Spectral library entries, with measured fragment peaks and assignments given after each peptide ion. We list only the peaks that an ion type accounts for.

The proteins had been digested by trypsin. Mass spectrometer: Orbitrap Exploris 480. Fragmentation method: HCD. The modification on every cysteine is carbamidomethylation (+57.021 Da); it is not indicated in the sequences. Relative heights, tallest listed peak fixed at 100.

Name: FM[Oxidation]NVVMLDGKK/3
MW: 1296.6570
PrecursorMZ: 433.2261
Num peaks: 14
120.08 84 imm F
129.10 100 y1-H2O
130.09 19 y1-NH3
147.11 58 y1
295.11 30 b2
332.23 30 y3
409.15 32 b3
447.25 50 y4
480.22 40 a4
508.22 73 b4
560.34 41 y5
607.28 15 b5
691.37 65 y6
790.44 21 y7
Confidence: very high

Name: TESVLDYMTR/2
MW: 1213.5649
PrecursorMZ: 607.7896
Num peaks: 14
136.08 15 imm Y
159.11 18 internal-SV-CO
175.12 27 y1
187.11 9 internal-SV
203.10 85 a2
231.10 70 b2
300.12 29 b3-H2O
318.13 25 b3
407.21 8 y3
570.27 37 y4
685.29 38 y5
798.37 78 y6
897.44 25 y7
984.48 100 y8
Confidence: very high